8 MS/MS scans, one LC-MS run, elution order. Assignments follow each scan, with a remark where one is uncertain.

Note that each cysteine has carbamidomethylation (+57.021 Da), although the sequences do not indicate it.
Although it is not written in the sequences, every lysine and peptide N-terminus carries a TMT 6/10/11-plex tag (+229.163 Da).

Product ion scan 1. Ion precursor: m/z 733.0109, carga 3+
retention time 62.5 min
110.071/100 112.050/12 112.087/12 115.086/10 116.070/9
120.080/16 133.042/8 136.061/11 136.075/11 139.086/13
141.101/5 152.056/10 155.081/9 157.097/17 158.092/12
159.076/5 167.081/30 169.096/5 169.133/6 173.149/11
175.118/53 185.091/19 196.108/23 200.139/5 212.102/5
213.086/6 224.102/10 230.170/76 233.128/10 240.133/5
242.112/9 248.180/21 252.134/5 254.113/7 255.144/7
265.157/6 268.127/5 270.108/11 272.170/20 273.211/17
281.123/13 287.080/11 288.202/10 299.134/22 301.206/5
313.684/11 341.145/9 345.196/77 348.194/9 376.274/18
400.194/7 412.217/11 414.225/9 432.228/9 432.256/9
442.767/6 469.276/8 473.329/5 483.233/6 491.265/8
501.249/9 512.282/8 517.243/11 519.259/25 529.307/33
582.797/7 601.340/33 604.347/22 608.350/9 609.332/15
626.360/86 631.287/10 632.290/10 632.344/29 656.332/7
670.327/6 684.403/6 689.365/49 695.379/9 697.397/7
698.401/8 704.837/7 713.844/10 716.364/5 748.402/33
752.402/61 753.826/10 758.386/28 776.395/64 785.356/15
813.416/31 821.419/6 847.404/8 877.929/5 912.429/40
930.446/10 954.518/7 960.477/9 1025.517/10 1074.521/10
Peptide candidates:
1. N(+0.98)S(+79.97)SLGSPSNLCGSPPGSIR: 0.35
2. NSSLGSPSNLCGS(+79.97)PPGSIR at M+1: 0.35
Fragment assignments, assuming the first: immonium R-17 at 112.087; immonium C(cam) at 133.042; y1-17 at 158.092; y1 at 175.118; GSP-18 internal at 224.102; cleaved tag at 230.170; GSP internal at 242.112; PPG internal at 252.134; y5^2 at 265.157; PSN-18 internal at 281.123; y2 at 288.202; PSN internal at 299.134; y6^2 at 313.684; b1 at 345.196; y7-18^2 at 348.194; PSNL internal at 412.217; y4 at 432.256; b3-98 at 501.249; y5-17 at 512.282; y5 at 529.307; y6-18 at 608.350; y6-17 at 609.332; y6 at 626.360; y7-18 at 695.379; y8-18 at 752.402; b6-98 at 758.386; y18-98^2 at 877.929; y9-18 at 912.429; y9 at 930.446; y10-18 at 1025.517

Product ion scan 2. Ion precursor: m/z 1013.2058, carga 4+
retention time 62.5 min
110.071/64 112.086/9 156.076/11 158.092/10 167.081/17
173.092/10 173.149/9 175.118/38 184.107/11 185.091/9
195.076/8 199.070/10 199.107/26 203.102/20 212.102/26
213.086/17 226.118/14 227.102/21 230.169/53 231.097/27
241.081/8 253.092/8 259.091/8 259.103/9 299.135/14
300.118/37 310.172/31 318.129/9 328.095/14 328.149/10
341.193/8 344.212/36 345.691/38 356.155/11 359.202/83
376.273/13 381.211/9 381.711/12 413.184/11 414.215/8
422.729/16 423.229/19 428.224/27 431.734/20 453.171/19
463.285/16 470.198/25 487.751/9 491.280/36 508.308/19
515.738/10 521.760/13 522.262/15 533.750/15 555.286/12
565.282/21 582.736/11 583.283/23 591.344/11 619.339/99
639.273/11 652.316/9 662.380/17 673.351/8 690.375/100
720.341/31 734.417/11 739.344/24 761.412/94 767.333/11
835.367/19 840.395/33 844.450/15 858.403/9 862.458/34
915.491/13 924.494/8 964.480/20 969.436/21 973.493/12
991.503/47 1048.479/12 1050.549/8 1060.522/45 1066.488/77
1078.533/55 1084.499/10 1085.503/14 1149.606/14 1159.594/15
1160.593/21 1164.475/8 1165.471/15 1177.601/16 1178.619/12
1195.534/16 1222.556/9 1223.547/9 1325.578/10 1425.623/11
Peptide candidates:
1. NFQAATESVPNSGNIHNGSLEQTEEPETSSHS(+79.97)PSR at M+2: 0.95
Backbone bonds with an ion: 12 of 34 | From protein: Protein FAM193A (FAM193A, P78312) | Taxon: Homo sapiens
Fragment assignments: immonium H at 110.071; immonium R-17 at 112.086; y1-17 at 158.092; PS-18 internal at 167.081; AT internal at 173.092; y1 at 175.118; PN-28 internal at 184.107; PS internal at 185.091; EP-28 internal at 199.107; TE-28 internal at 203.102; PN internal at 212.102; TE-18 internal at 213.086; EP internal at 227.102; cleaved tag at 230.169; TE internal at 231.097; EE-18 internal at 241.081; EE internal at 259.091; NSG internal at 259.103; PNS internal at 299.135; TES-18 internal at 300.118; TES internal at 318.129; PET internal at 328.149; y3-18 at 341.193; b1 at 344.212; PNSG internal at 356.155; y3 at 359.202; y4-98 at 428.224; a2 at 463.285; PNSGN internal at 470.198; b2 at 491.280; y10-98^2 at 533.750; y5-98 at 565.282; y10^2 at 582.736; PNSGNI internal at 583.283; a3 at 591.344; b3 at 619.339; PETSSH internal at 639.273; y6-98 at 652.316; a4 at 662.380; b4-17 at 673.351; b4 at 690.375; y7-98 at 739.344; b5 at 761.412; y8-98 at 840.395; b6-18 at 844.450; b6 at 862.458; y9-98 at 969.436; b7-18 at 973.493; b7 at 991.503; b8-18 at 1060.522; y10-98 at 1066.488; b8 at 1078.533; a9 at 1149.606; b9-18 at 1159.594; b9-18 13C at 1160.593; y10 at 1164.475; y10 13C at 1165.471; b9 at 1177.601; y11-98 at 1195.534; y13-98 at 1425.623

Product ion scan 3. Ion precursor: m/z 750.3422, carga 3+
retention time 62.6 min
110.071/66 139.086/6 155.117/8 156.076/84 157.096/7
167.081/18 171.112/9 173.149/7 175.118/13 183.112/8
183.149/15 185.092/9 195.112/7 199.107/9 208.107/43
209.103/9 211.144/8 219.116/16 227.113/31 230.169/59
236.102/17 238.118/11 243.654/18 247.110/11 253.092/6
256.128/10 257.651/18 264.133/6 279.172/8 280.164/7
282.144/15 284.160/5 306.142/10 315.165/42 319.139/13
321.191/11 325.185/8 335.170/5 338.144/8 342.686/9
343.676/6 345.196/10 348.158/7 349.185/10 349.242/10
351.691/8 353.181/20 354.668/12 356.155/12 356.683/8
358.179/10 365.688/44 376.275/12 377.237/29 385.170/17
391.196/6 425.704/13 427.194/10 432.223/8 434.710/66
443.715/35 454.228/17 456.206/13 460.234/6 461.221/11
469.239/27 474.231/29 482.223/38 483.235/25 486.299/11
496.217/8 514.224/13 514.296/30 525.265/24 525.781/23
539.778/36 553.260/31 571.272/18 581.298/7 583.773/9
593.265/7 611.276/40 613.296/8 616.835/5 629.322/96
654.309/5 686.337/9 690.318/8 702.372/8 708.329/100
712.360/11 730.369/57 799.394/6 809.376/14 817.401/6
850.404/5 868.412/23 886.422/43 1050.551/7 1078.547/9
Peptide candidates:
1. FHDTSS(+79.97)PLM(+15.99)VTPPSAEAH: 0.98
Precursor mass error: -1.2 ppm | Backbone bonds with an ion: 13 of 17 | From protein: Epidermal growth factor receptor substrate 15-like 1 (EPS15L1, Q9UBC2) | Taxon: Homo sapiens
Fragment assignments: immonium H at 110.071; y1 at 156.076; PS-28 internal at 157.096; PS-18 internal at 167.081; TP-28 internal at 171.112; PL-28 internal at 183.149; PS internal at 185.092; PP internal at 195.112; TP internal at 199.107; y2-18 at 209.103; PL internal at 211.144; M(+15.99)V-28 internal at 219.116; y2 at 227.113; cleaved tag at 230.169; PSA-18 internal at 238.118; M(+15.99)V internal at 247.110; HD internal at 253.092; PSA internal at 256.128; b2^2 at 257.651; PPS-18 internal at 264.133; PPS internal at 282.144; y6^2 at 306.142; b3^2 at 315.165; y3-18 at 338.144; M(+15.99)VT internal at 348.158; a1 at 349.242; PPSA internal at 353.181; y7^2 at 354.668; y3 at 356.155; b4-18^2 at 356.683; PLM(+15.99) internal at 358.179; b4^2 at 365.688; b1 at 377.237; PSAE internal at 385.170; y4 at 427.194; b6-98^2 at 443.715; PSAEA internal at 456.206; PPSAE internal at 482.223; a2 at 486.299; y5-18 at 496.217; y5 at 514.224; b2 at 514.296; PPSAEA internal at 553.260; y6-18 at 593.265; y6 at 611.276; b3 at 629.322; y7-18 at 690.318; a4 at 702.372; y7 at 708.329; b4-18 at 712.360; b4 at 730.369; b5-18 at 799.394; y8 at 809.376; b5 at 817.401; b6-98 at 886.422

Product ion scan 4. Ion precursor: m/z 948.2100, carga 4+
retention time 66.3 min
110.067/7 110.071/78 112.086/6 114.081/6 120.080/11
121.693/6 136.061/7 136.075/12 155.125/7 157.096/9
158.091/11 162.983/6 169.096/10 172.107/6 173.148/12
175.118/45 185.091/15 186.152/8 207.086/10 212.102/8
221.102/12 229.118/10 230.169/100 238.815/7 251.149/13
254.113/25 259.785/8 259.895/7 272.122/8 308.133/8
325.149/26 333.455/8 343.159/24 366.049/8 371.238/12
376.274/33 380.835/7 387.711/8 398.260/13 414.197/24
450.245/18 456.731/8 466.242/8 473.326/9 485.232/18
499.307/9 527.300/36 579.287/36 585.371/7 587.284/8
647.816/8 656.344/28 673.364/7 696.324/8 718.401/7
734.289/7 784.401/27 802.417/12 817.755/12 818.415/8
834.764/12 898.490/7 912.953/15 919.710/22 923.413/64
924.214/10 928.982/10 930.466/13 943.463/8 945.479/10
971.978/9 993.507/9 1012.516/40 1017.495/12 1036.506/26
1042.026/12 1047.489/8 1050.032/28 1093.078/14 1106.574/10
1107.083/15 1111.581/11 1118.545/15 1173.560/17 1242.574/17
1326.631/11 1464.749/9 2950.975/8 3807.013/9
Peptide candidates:
1. PAEEQLDVGQSKDENIHTS(+79.97)HITQDEFQR: 0.95
Precursor mass error: +1.6 ppm | Backbone bonds with an ion: 14 of 27 | From protein: Centromere protein C (CENPC, Q03188) | Taxon: Homo sapiens
Fragment assignments: immonium H at 110.071; immonium R-17 at 112.086; immonium F at 120.080; y1-17 at 158.091; y1 at 175.118; cleaved tag at 230.169; DVG internal at 272.122; b2 at 398.260; y3 at 450.245; NIHT internal at 466.242; a3 at 499.307; b3 at 527.300; y4 at 579.287; y9^2 at 587.284; b4 at 656.344; b5 at 784.401; y7 at 923.413; b7 at 1012.516; y8 at 1036.506; b15^2 at 1050.032; b16^2 at 1106.574; b16^2 13C at 1107.083; b8 at 1111.581; y9 at 1173.560; y10-98 at 1242.574

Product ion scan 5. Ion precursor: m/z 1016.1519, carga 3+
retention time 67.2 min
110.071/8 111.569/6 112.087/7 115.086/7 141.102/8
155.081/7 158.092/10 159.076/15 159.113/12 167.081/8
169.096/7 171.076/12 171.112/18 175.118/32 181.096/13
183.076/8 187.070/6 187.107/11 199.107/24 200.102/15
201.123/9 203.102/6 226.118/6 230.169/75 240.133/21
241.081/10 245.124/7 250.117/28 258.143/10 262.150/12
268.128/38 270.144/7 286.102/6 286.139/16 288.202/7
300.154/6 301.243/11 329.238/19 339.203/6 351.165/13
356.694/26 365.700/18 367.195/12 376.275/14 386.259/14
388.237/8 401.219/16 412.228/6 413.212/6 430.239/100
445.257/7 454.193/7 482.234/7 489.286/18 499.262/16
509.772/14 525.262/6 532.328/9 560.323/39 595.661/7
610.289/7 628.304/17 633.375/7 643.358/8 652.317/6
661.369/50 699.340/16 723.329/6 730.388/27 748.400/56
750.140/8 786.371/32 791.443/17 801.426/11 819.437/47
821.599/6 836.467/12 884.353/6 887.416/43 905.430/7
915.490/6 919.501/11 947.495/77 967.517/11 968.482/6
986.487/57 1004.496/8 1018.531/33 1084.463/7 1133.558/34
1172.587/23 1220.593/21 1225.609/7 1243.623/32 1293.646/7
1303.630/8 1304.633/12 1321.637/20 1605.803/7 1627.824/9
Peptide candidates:
1. GTTATSAQANSTPTSVASVVTSAES(+79.97)PASR at M+1: 0.99
Backbone bonds with an ion: 13 of 28 | From protein: Transcriptional repressor p66-alpha (GATAD2A, Q86YP4) | Taxon: Homo sapiens
Fragment assignments: immonium R-17 at 112.087; PA-28 internal at 141.102; y1-17 at 158.092; SA internal at 159.076; SV-28 internal at 159.113; PA internal at 169.096; VA internal at 171.112; y1 at 175.118; TP-18 internal at 181.096; SV internal at 187.107; TP internal at 199.107; AQ internal at 200.102; VT internal at 201.123; TT internal at 203.102; cleaved tag at 230.169; SVA-18 internal at 240.133; y2-17 at 245.124; SVA internal at 258.143; y2 at 262.150; STP-18 internal at 268.128; STP internal at 286.139; TPT internal at 300.154; b2 at 388.237; y4-18 at 412.228; y4-17 at 413.212; y4 at 430.239; b3 at 489.286; y5-98 at 499.262; a4 at 532.328; b4 at 560.323; y6-98 at 628.304; a5 at 633.375; b5-18 at 643.358; b5 at 661.369; y7-98 at 699.340; b6-18 at 730.388; b6 at 748.400; y8-98 at 786.371; a7 at 791.443; b7-18 at 801.426; b7 at 819.437; y8 at 884.353; y9-98 at 887.416; a8 at 919.501; b8 at 947.495; y10-98 at 986.487; b9 at 1018.531; y10 at 1084.463; y12-98 at 1172.587; y13-98 at 1243.623; b12-17 at 1303.630; b12-17 13C at 1304.633; y17-98 at 1627.824

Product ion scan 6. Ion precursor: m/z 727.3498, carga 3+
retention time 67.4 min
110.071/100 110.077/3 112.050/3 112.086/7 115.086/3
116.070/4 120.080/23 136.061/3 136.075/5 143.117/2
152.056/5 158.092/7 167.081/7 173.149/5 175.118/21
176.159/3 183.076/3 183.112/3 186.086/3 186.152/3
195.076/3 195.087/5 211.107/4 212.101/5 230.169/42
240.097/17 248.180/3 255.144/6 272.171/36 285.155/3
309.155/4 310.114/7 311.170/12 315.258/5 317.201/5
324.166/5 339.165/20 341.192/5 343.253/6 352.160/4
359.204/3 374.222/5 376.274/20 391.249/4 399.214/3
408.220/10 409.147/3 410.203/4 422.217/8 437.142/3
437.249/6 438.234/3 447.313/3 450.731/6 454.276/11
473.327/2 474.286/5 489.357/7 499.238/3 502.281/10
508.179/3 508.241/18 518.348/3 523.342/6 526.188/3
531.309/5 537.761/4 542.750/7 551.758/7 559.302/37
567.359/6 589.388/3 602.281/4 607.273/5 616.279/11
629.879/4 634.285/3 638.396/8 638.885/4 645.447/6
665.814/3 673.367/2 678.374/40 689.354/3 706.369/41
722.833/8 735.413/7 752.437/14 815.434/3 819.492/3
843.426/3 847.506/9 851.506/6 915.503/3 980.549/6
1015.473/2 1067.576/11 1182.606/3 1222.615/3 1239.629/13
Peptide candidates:
1. SGQGFHGNSEVNAILS(+79.97)PR at M+1: 0.80
2. SGQGFHGN(+0.98)S(+79.97)EVNAILSPR: 0.15
From protein: Pumilio homolog 2 (PUM2, Q8TB72) | Taxon: Homo sapiens
Fragment assignments, assuming the first: immonium H at 110.071; immonium R-17 at 112.086; immonium F at 120.080; y1-17 at 158.092; y1 at 175.118; GQ internal at 186.086; HG internal at 195.087; cleaved tag at 230.169; y2-17 at 255.144; y2 at 272.171; VNA internal at 285.155; b1 at 317.201; y5-18^2 at 324.166; y3-98 at 341.192; b2 at 374.222; b6^2 at 422.217; b7^2 at 450.731; y4-98 at 454.276; a3 at 474.286; b8-17^2 at 499.238; b3 at 502.281; a4 at 531.309; b9-17^2 at 542.750; b4 at 559.302; y5-98 at 567.359; b10-17^2 at 607.273; y6-98 at 638.396; a5 at 678.374; b5 at 706.369; y7-98 at 752.437; a6 at 815.434; b6 at 843.426; y8-98 at 851.506; y9-98 at 980.549; y10-98 at 1067.576

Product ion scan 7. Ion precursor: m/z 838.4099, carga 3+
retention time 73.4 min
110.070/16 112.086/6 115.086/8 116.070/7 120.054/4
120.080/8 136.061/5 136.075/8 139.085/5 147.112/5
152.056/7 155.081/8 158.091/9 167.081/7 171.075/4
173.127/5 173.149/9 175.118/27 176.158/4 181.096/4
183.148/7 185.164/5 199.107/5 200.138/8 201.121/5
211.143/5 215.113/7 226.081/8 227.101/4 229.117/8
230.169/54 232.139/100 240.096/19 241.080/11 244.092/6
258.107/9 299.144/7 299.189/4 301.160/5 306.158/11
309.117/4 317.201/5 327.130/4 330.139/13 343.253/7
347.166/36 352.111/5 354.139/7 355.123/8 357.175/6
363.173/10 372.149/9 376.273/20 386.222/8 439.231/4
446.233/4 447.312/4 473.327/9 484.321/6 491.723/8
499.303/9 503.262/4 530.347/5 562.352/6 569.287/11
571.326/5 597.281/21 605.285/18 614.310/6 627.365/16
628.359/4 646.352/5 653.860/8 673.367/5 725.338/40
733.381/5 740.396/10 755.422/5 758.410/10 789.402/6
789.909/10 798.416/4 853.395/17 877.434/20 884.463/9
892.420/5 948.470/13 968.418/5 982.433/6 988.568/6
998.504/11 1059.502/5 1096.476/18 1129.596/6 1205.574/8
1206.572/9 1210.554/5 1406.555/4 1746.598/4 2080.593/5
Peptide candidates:
1. SS(+79.97)LQQENLVEQAGSSSLVN(+0.98)GR: 0.90
Precursor mass error: +2.8 ppm | Backbone bonds with an ion: 15 of 20 | From protein: MICAL-like protein 1 (MICALL1, Q8N3F8) | Taxon: Homo sapiens
Fragment assignments: immonium R-17 at 112.086; y1-17 at 158.091; SL-28 internal at 173.127; y1 at 175.118; SL internal at 201.121; y2-17 at 215.113; EN-18 internal at 226.081; VE internal at 229.117; cleaved tag at 230.169; y2 at 232.139; QE-18 internal at 240.096; EN internal at 244.092; QE internal at 258.107; b1 at 317.201; y3-17 at 330.139; y3 at 347.166; QEN-18 internal at 354.139; ENL internal at 357.175; QEN internal at 372.149; b2-98 at 386.222; y4 at 446.233; b3-98 at 499.303; a3 at 569.287; b3 at 597.281; b4-98 at 627.365; y6 at 646.352; b4 at 725.338; y7 at 733.381; b5-98 at 755.422; b5 at 853.395; y9 at 877.434; b6-98 at 884.463; y10 at 948.470; b6 at 982.433; b7-98 at 998.504; y11-17 at 1059.502; b7 at 1096.476; y12 at 1205.574; y12 13C at 1206.572

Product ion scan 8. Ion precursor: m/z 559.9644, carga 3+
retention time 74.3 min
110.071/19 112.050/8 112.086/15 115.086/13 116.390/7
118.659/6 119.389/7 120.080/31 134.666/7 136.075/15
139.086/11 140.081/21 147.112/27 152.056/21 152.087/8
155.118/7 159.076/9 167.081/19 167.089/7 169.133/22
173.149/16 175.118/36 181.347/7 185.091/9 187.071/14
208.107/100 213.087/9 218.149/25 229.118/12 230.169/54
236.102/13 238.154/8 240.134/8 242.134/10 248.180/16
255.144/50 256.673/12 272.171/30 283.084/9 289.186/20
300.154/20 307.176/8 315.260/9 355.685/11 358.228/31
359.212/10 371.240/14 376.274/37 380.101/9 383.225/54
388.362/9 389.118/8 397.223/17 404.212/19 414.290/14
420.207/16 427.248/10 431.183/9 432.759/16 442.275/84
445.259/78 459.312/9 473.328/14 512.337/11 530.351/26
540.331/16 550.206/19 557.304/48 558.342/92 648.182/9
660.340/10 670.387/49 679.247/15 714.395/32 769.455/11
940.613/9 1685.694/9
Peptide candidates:
1. QSISS(+79.97)PVLDAVPR: 0.70
2. QSIS(+79.97)SPVLDAVPR: 0.30
From protein: Serine/arginine repetitive matrix protein 2 (SRRM2, Q9UQ35) | Taxon: Homo sapiens
Fragment assignments, assuming the first: immonium R-17 at 112.086; y1 at 175.118; cleaved tag at 230.169; y2-17 at 255.144; y2 at 272.171; LDA internal at 300.154; b1 at 358.228; y3 at 371.240; b2-18 at 427.248; y4 at 442.275; b2 at 445.259; a3 at 530.351; b3-18 at 540.331; y5 at 557.304; b3 at 558.342; y6 at 670.387; b5-98 at 714.395; y7 at 769.455

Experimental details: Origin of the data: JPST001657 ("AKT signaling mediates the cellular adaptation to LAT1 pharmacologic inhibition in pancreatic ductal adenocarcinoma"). This one is from Homo sapiens. Digestion was done with trypsin. The mass spectrometer was Q Exactive.